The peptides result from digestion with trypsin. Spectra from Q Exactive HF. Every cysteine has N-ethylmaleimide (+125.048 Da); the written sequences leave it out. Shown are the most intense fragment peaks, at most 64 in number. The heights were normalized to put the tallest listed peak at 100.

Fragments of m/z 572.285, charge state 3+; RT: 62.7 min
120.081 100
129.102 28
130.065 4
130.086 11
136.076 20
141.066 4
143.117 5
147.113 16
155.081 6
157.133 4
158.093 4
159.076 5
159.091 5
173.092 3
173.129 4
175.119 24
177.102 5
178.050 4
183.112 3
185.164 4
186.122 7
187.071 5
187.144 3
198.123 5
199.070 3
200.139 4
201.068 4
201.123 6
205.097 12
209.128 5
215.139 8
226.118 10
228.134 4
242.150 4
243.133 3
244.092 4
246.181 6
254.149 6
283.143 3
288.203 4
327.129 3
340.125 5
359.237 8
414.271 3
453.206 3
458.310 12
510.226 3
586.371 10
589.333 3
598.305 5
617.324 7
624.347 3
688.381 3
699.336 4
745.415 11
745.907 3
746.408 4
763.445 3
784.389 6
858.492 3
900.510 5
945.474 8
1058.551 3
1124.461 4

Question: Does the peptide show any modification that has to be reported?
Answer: None to report.

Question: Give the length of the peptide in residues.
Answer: 15 amino acid residues.

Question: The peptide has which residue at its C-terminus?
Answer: It is lysine (K).

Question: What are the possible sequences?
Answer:
1. FGISDHIDSACVVVK (confident, 99%)

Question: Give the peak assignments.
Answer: immonium F at 120.08, y1-H2O at 129.10, y1-NH3 at 130.09, y1 at 147.11, y3^2+ at 173.13, a2 at 177.10, b2 at 205.10, y2 at 246.18, internal-SDH at 340.13, internal-ISDH at 453.21, y10^2+ at 598.31, y12^2+ at 699.34, y14^2+ at 784.39, y8 at 945.47, y9 at 1058.55

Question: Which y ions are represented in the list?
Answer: y1, y2, y3, y8, y9, y10, y12 and y14.